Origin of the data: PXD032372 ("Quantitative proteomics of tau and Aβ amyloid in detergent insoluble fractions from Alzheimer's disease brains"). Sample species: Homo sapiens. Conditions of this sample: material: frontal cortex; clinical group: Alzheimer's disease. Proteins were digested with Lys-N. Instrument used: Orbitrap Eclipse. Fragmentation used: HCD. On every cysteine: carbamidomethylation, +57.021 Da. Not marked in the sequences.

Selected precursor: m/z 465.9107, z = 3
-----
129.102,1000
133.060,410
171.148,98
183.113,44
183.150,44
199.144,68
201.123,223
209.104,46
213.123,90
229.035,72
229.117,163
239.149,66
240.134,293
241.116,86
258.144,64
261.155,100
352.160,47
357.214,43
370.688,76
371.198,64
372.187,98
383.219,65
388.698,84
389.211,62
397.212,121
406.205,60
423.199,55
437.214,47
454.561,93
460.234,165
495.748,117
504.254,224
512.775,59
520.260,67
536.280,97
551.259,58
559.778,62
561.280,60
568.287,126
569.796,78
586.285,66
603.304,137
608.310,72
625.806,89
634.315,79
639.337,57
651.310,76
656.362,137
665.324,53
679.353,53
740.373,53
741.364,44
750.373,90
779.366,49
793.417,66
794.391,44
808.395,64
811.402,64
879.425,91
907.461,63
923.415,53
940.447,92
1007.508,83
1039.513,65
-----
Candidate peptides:
* KEVVEAHVDQKN (0.99)
PTMs: none; Calculated mass: 1394.7154 Da; Precursor error: -3.7 ppm; Share of listed intensity explained: 63%; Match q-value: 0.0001; Protein's organism: Homo sapiens; Precursor neutral mass: 1394.710 Da; Residues whose order the peaks leave open: V8-D9
Fragment annotation:
133.060 → y1
261.155 → y2
389.211 → y3
603.304 → y5
740.373 → y6
370.688 → y6++
811.402 → y7
406.205 → y7++
940.447 → y8
1039.513 → y9
520.260 → y9++
569.796 → y10++
634.315 → y11++
258.144 → b2
357.214 → b3
656.362 → b6
793.417 → b7
397.212 → b7++
1007.508 → b9
504.254 → b9++
568.287 → b10++
372.187 → y3-NH3
586.285 → y5-NH3
923.415 → y8-NH3
561.280 → y10-NH3++
625.806 → y11-NH3++
240.134 → b2-H2O
241.116 → b2-NH3
639.337 → b6-NH3
388.698 → b7-NH3++
495.748 → b9-NH3++
559.778 → b10-NH3++
460.234 → prec-NH3+++
171.148 → internal VV-CO
199.144 → internal VV
201.123 → internal EV-CO
209.104 → internal AH
229.117 → internal EV
352.160 → internal HVD
423.199 → internal AHVD
437.214 → internal VEAH